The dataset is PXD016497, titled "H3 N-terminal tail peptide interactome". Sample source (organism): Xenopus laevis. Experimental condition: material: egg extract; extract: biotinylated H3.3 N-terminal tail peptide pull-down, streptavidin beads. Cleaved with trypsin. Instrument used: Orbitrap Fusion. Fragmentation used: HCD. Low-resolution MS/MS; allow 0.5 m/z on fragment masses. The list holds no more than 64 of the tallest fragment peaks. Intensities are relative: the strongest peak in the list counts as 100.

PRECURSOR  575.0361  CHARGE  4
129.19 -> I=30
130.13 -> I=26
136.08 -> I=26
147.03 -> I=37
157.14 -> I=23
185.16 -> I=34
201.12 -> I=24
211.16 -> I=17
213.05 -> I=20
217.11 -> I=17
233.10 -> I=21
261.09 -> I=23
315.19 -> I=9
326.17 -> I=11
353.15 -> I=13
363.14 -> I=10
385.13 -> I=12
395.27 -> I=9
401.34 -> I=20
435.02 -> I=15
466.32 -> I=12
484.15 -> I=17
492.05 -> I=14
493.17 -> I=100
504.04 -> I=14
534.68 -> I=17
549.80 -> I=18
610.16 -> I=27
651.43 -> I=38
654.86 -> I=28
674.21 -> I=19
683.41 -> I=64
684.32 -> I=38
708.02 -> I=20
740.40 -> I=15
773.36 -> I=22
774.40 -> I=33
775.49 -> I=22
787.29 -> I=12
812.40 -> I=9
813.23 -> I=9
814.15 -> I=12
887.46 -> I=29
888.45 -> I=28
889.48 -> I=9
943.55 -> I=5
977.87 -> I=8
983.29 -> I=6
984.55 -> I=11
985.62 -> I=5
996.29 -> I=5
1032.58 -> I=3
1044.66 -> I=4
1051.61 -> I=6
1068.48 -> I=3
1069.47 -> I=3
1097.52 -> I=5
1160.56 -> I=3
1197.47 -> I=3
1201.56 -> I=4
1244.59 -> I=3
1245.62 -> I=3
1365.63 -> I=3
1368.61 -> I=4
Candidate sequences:
1. LAAESVTFIGPDTHAIHAM[Oxidation]GDK, 0.99
Formula: C100H157N27O33S; Precursor error: -0.2 ppm; Matched intensity: 29%; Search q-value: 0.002; Residues the ladder does not order: L1-A2, A3-E4, S5-T7, F8-I9, P11-D12, H14-A15, H17-A18, M19-D21
Matched peaks: 147.03 is y1 +K, 466.32 is y4 +M[Oxidation]GD, 674.21 is y6 +HA, 787.29 is y7 +I, 654.86 is y12++, 1365.63 is y13 +G, 683.41 is y13++, 813.23 is y15++ +FI, 185.16 is b2 +LA, 385.13 is b4 +AE, 1201.56 is b12, 651.43 is b13++ +T, 812.40 is b16++ +HAI, 1068.48 is b11-H2O, 534.68 is b11-H2O++, 157.14 is a2